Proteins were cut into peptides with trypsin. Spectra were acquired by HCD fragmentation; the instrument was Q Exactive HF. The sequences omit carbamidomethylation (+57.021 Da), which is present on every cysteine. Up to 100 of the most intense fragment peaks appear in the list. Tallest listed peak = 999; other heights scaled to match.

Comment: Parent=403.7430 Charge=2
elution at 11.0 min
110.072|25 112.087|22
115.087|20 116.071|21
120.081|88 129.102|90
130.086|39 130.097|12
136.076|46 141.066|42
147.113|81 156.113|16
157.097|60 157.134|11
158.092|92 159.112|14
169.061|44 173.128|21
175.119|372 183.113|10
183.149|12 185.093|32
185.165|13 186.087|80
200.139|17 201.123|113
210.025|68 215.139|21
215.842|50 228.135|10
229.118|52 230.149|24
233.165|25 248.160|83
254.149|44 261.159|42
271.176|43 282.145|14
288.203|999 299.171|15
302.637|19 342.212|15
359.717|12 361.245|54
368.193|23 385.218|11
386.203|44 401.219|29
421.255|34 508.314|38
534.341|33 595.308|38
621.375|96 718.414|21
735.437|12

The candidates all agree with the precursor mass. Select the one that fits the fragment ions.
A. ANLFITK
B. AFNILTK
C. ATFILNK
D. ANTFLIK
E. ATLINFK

Answer A: ANLFITK.

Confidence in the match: almost certain, 99%
Assignments: {"immonium F": 120.08, "y1-H2O": 129.10, "y1-NH3": 130.09, "y1": 147.11, "a2": 158.09, "b2-NH3": 169.06, "b2": 186.09, "y2-H2O": 230.15, "y2": 248.16, "a3": 271.18, "b3-NH3": 282.15, "b3": 299.17, "y3": 361.25, "y4": 508.31, "y6-NH3": 718.41, "y6": 735.44}